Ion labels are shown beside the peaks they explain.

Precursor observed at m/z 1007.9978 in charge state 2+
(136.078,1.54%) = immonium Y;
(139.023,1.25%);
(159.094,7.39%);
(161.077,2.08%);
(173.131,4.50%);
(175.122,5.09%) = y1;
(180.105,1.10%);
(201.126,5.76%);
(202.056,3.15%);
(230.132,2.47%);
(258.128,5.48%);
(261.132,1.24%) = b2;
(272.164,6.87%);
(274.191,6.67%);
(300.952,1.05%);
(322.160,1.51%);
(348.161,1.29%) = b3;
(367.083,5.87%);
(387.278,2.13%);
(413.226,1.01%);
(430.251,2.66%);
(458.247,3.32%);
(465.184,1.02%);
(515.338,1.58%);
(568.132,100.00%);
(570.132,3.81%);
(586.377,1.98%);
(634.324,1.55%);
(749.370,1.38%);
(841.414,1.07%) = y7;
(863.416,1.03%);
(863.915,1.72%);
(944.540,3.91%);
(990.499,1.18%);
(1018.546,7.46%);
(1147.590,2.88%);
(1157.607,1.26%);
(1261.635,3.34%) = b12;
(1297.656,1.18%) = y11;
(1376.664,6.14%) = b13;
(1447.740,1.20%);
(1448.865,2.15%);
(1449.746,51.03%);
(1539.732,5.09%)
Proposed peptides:
1. LM(+15.99)SLADASQQLSDSYTLR (prob. 90%)
Modified residues: oxidation on M2 | Chemical formula: C84H139N23O32S | Monoisotopic mass: 2013.9677 Da | Mass error: +6.6 ppm | Matched intensity: 8% | Cleavages seen: 7 of 17

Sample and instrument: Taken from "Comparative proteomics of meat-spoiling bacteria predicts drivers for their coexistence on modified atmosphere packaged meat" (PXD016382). Experimental condition: material: bacterial cells; medium: meat simulation medium; time: exponential growth phase. The digestion used trypsin. Data were collected with HCD fragmentation on Q Exactive HF-X.